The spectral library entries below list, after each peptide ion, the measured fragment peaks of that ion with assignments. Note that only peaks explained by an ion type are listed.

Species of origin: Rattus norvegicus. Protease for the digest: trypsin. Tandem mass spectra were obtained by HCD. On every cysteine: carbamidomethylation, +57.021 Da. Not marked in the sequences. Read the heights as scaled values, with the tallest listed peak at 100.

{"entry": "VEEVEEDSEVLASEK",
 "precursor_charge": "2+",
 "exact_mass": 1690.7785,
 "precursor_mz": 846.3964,
 "mass_to_charge": [102.056,147.113,185.165,201.124,211.108,213.159,229.119,241.082,259.093,276.155,330.165,340.152,358.161,363.188,429.234,434.224,457.230,487.205,547.308,586.270,646.375,715.314,775.414,830.339,862.452,977.480,1046.412,1047.406,1088.505,1106.524,1217.548,1218.534,1235.565,1334.634,1445.657,1463.676],
 "y": [5,3,5,53,3,2,93,2,13,5,5,10,100,27,12,28,18,12,19,9,10,6,5,6,20,31,2,2,5,42,8,5,67,23,5,21],
 "ion": ["imm(E)","y1","internal VL-CO","a2","b2-H2O","internal VL","b2","internal EE-H2O","internal EE","y2","a3","b3-H2O","b3","y3","a4","y4","b4","internal EEVE","y5","b5","y6","b6","y7","b7","y8","y9","b9","b9 iso1","y10-H2O","y10","y11-H2O","y11-NH3","y11","y12","y13-H2O","y13"]}
Reliability: firm, 99%

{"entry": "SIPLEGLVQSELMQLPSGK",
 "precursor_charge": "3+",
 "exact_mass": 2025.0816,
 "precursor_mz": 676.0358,
 "mass_to_charge": [101.071,104.053,173.129,200.140,201.123,228.135,291.165,340.188,370.211,388.219,501.309,510.293,597.316,629.362,760.402,873.477,913.488,1002.536,1089.560,1217.609],
 "y": [10,9,94,7,27,10,8,20,7,100,42,33,8,32,77,24,31,7,27,8],
 "ion": ["imm(Q)","imm(M)","a2","internal VQ-CO","b2","internal VQ","y3","internal PLE","y4-H2O","y4","y5","internal PLEGL","b6","y6","y7","y8","y17^2","y9","y10","y11"]}
Reliability: firm, 99%

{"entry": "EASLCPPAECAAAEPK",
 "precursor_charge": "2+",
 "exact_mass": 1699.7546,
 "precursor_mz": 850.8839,
 "mass_to_charge": [133.043,173.130,201.089,201.125,244.166,270.109,274.122,288.119,290.080,355.198,361.119,361.157,373.209,383.192,395.195,401.202,444.250,522.247,533.238,543.224,561.234,570.771,642.279,650.787,746.354,875.399,946.428,1043.483,1122.523,1140.536,1300.566],
 "y": [9,2,3,3,8,12,4,13,4,9,7,4,7,20,3,9,3,3,6,9,10,51,2,15,2,2,2,13,2,100,15],
 "ion": ["imm(C(cam))","internal SL-CO","b2","internal SL","y2","b3-H2O","internal LC","b3","internal EC","y3-H2O","internal AEC","internal SLC","y3","b4-H2O","internal PPAE","b4","y4","y10^2","a5","b5-H2O","b5","y11^2","y12-NH3^2","y12^2","y7","y8","y9","y10","y11-H2O","y11","y12"]}
Reliability: firm, 99%